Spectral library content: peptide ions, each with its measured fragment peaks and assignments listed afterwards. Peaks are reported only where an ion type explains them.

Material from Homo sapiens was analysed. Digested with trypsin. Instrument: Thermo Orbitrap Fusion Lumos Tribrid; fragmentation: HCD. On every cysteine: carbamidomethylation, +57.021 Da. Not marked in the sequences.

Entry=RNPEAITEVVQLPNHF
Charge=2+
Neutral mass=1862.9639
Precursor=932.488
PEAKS
peak 110.071 83 [imm. H], peak 212.103 16 [int. NP], peak 228.134 7 [int. VQ], peak 254.124 11 [b2-NH3], peak 271.151 18 [b2], peak 285.136 19 [y2-H2O],
peak 303.145 95 [y2], peak 349.162 30 [int. PNH], peak 417.187 16 [y3], peak 447.228 22 [b8-H2O^2], peak 496.231 20 [y4-H2O], peak 497.220 57 [y4-NH3],
peak 505.764 11 [b9^2], peak 514.241 73 [y4], peak 568.284 13 [b5], peak 627.324 19 [y5], peak 681.365 27 [b6], peak 738.356 12 [y6-NH3],
peak 782.410 14 [b7], peak 911.459 77 [b8], peak 923.968 15 [parent-NH3^2], peak 1010.521 41 [b9], peak 1081.598 29 [a10], peak 1092.566 9 [b10-NH3],
peak 1109.595 41 [b10], peak 1209.653 27 [a11], peak 1220.612 10 [b11-NH3], peak 1237.655 74 [b11], peak 1322.744 100 [a12], peak 1350.739 68 [b12],
peak 1533.837 11 [a14], peak 1561.817 15 [b14]
Certainty: very high

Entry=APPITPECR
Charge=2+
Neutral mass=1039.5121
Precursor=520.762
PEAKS
peak 84.045 17 [imm. E-H2O], peak 86.097 37 [imm. L/I], peak 112.087 5 [imm. R-NH3], peak 133.043 3 [imm. C(cam)], peak 141.103 100 [a2], peak 158.093 10 [y1-NH3],
peak 169.098 39 [b2], peak 175.120 30 [y1], peak 266.151 7 [b3], peak 308.199 4 [int. PPI], peak 312.195 8 [int. PIT], peak 318.126 7 [y2-NH3],
peak 335.152 23 [y2], peak 427.714 5 [y7-H2O^2], peak 436.722 16 [y7^2], peak 485.249 36 [y8^2], peak 544.222 10 [y4-NH3], peak 561.250 38 [y4],
peak 645.269 6 [y5-NH3], peak 662.298 35 [y5], peak 775.383 15 [y6], peak 872.436 70 [y7]
Certainty: very high

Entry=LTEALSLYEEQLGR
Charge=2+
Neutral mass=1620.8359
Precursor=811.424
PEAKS
peak 101.070 6 [imm. Q], peak 136.075 14 [imm. Y], peak 175.120 14 [y1], peak 187.143 20 [a2], peak 197.129 29 [b2-H2O], peak 201.123 11 [int. LS],
peak 215.138 24 [b2], peak 232.140 13 [y2], peak 242.150 12 [int. QL], peak 302.134 30 [int. TEA], peak 326.171 34 [b3-H2O], peak 344.183 11 [b3],
peak 387.220 10 [a4], peak 397.207 13 [b4-H2O], peak 415.218 25 [b4], peak 473.287 11 [y4], peak 602.324 35 [y5], peak 731.372 33 [y6],
peak 894.431 68 [y7], peak 1007.513 38 [y8], peak 1076.532 10 [y9-H2O], peak 1094.546 100 [y9], peak 1207.622 24 [y10]
Certainty: very high